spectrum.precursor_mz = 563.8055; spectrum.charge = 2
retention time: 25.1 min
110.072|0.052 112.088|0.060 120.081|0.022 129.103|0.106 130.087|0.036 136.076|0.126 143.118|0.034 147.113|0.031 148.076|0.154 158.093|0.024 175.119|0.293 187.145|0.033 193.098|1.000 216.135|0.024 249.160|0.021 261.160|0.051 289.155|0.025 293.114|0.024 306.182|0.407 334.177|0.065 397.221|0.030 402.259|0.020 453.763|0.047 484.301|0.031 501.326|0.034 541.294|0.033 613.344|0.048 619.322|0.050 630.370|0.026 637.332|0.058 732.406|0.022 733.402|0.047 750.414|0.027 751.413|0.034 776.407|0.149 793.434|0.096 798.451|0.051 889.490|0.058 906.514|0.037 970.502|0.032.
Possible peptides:
1) [Carbamidomethyl]-YLYEVARR, 0.85
2) another sequence or form, 0.15
Elemental formula: C51H79N15O14
Calculated monoisotopic mass: 1125.5931 Da
Precursor mass error: +3.0 ppm
Backbone bonds with an ion: 6 of 7
Protein: Albumin (ALB, P35747)
Protein positions: 161-168
Measured neutral mass: 1125.596 Da
Annotation:
175.119  y1
402.259  y3
501.326  y4
630.370  y5
793.434  y6
397.221  y6++
906.514  y7
453.763  y7++
334.177  b2
158.093  y1-NH3
484.301  y4-NH3
613.344  y5-NH3
776.407  y6-NH3
889.490  y7-NH3
193.098  a1
306.182  a2
293.114  int(YE)
112.088  imm. R-NH3
136.076  imm. Y

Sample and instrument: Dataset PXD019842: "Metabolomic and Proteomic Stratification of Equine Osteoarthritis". The origin of the sample is Equus caballus. Experimental condition: material: synovial fluid; extract: native (no depletion). The proteins underwent trypsin digestion. Instrument used: Q Exactive.